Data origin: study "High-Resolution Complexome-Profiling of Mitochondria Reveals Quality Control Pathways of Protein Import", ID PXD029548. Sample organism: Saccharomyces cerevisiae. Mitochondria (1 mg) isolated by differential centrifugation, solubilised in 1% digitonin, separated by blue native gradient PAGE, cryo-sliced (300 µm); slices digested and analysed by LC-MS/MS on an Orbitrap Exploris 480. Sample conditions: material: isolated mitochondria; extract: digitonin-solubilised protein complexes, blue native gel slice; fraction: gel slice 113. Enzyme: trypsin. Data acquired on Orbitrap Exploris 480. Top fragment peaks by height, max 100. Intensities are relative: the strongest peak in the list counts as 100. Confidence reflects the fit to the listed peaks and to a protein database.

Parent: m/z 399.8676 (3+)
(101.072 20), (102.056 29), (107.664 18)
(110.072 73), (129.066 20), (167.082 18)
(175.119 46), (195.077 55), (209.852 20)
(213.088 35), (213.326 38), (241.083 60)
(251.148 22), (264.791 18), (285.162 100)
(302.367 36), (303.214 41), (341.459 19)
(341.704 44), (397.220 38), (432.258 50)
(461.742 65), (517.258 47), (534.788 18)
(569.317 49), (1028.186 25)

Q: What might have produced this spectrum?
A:
- EEQEIHEKR	99%

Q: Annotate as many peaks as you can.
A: imm Q = 101.072 | a1 = 102.056 | imm H = 110.072 | y1 = 175.119 | b2-H2O = 241.083 | y4++ = 285.162 | y2 = 303.214 | y5++ = 341.704 | y6-H2O++ = 397.220 | y3 = 432.258 | y7-NH3++ = 461.742 | y4 = 569.317

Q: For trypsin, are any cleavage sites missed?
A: 1 found, after K8.